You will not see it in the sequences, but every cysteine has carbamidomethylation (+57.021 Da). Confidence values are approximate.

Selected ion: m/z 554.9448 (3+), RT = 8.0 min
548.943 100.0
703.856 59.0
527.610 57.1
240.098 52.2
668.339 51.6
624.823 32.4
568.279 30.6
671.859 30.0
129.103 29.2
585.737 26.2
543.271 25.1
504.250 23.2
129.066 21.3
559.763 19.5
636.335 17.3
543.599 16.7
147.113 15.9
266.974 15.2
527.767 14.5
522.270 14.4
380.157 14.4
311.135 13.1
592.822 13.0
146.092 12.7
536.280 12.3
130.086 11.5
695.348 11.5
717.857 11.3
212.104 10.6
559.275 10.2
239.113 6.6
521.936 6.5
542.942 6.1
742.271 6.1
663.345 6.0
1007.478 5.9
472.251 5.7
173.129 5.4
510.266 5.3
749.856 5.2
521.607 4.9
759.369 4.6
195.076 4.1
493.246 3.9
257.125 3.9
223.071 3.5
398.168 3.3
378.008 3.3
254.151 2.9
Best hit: QQASIQGM[+15.9949]EERNKK
Conf.: probable
Other contenders: -
Mods: oxidation on M8
Formula: C66H115N23O25S
Calculated monoisotopic mass: 1661.8155 Da
Bond coverage: 6 of 13
Residues the ladder does not order: G7-K13
What each peak is:
129.103	y1-18
130.086	y1-17
147.113	y1
239.113	b2-18
240.098	b2-17
257.125	b2
311.135	b3-17
398.168	b4-17
472.251	y8-64^2
504.250	y8^2
510.266	b5-18
536.280	y9-64^2
548.943	p-18^3
559.275	y9-18^2
559.763	y9-17^2
568.279	y9^2
592.822	y10-64^2
624.823	y10^2
636.335	y11-64^2
668.339	y11^2
671.859	y12-64^2
695.348	b7-18
703.856	y12^2
749.856	b13-18^2
759.369	y13-17^2

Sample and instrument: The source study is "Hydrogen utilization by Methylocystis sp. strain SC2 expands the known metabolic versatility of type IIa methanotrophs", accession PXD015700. The sample was obtained from Methylocystis hydrogenophila. Experimental condition: strain: SC2; material: cells. The proteins underwent trypsin digestion. Acquisition was done on Q Exactive.